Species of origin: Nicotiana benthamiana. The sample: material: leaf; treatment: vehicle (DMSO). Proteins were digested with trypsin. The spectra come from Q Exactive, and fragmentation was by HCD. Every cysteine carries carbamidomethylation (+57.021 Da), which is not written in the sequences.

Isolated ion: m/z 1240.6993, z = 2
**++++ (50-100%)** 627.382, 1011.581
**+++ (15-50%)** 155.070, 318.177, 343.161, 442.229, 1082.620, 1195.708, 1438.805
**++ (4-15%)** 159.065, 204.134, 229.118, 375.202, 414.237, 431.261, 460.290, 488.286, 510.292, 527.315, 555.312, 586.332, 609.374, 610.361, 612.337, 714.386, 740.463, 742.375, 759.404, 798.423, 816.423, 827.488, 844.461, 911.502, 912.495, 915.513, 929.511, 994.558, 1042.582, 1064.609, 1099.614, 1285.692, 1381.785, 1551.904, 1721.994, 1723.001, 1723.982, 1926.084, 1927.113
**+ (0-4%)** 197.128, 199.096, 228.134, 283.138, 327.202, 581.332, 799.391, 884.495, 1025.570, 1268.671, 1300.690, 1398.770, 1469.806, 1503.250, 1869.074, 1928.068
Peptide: DLNVIGFGLIGWLAPSSIPVINGK
Conf.: near certain
Elemental formula: C117H186N28O31; Bonds covered: 18 of 23; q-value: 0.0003; Order taken from the database: D1-L2, P15-S17, P19-V20, G23-K24
Assigned peaks: 204.134 (y2); 318.177 (y3); 431.261 (y4); 627.382 (y6); 740.463 (y7); 1011.581 (y10); 1082.620 (y11); 1195.708 (y12); 1381.785 (y13); 1438.805 (y14); 1721.994 (y17); 1869.074 (y18); 1926.084 (y19); 229.118 (b2); 343.161 (b3); 442.229 (b4); 555.312 (b5); 612.337 (b6); 759.404 (b7); 816.423 (b8); 929.511 (b9); 1099.614 (b11); 1285.692 (b12); 1398.770 (b13); 1469.806 (b14); 414.237 (y4-17); 610.361 (y6-17); 994.558 (y10-17); 1064.609 (y11-18); 742.375 (b7-17); 799.391 (b8-17); 911.502 (b9-18); 1025.570 (b10-17); 1268.671 (b12-17); 527.315 (a5); 197.128 (internal PV); 228.134 (internal LN); 327.202 (internal LNV); 375.202 (internal IGFG); 581.332 (internal PSSIPV); 1723.001 (y17 iso1)